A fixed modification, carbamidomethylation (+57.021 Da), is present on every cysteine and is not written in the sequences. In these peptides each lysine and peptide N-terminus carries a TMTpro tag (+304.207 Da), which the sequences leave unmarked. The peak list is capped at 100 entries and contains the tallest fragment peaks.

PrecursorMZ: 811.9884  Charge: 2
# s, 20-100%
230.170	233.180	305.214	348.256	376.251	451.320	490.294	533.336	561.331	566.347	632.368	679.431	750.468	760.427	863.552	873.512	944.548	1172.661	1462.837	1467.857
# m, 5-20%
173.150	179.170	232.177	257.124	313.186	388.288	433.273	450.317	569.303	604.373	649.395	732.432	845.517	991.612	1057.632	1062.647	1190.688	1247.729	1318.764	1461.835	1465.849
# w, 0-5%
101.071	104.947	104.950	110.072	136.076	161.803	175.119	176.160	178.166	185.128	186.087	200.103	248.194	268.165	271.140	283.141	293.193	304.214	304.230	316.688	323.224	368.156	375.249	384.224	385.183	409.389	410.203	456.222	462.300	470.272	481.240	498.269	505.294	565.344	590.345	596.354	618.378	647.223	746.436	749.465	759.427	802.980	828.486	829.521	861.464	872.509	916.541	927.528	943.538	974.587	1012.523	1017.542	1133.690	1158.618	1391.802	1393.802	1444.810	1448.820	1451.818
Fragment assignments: 451.320 -> y1, 566.347 -> y2, 679.431 -> y3, 750.468 -> y4, 863.552 -> y5, 991.612 -> y6, 1062.647 -> y7, 1133.690 -> y8, 1247.729 -> y10, 376.251 -> b1, 433.273 -> b2, 490.294 -> b3, 561.331 -> b4, 632.368 -> b5, 760.427 -> b6, 873.512 -> b7, 944.548 -> b8, 1057.632 -> b9, 1172.661 -> b10, 974.587 -> y6-NH3, 927.528 -> b8-NH3, 348.256 -> a1, 462.300 -> a3, 533.336 -> a4, 604.373 -> a5, 732.432 -> a6, 845.517 -> a7, 802.980 -> p-H2O^2, 185.128 -> int LA, 186.087 -> int GGA, 200.103 -> int AQ, 257.124 -> int GGAA, 271.140 -> int AAQ, 313.186 -> int AQL, 384.224 -> int AAQL, 101.071 -> immonium Q, 305.214 -> whole tag
Likeliest peptide: AGGAAQLALDK, secure, 99%
Explained intensity: 71% | Cleavages seen: 10 of 10 | Measured neutral mass: 1621.962 Da | Cleavage: one end was not made by the enzyme

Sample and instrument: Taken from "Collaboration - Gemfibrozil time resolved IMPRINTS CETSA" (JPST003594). Biological source: Homo sapiens. Time-resolved IMPRINTS-CETSA (thermal shift proteomics) study of PC3 prostate cancer cells treated with 1 mM gemfibrozil, to find proteins whose thermal stability changes over time after treatment. DMSO control and four treatment times (30 min, 2 h, 6 h, 12 h) in three biological replicates were TMT16-multiplexed per heating temperature and fractionated before LC-MS. Recorded for this sample: strain: PC3; fraction: 12. Proteins were subjected to digestion with trypsin. Mass spectrometer: Q Exactive. Fragmentation method: HCD.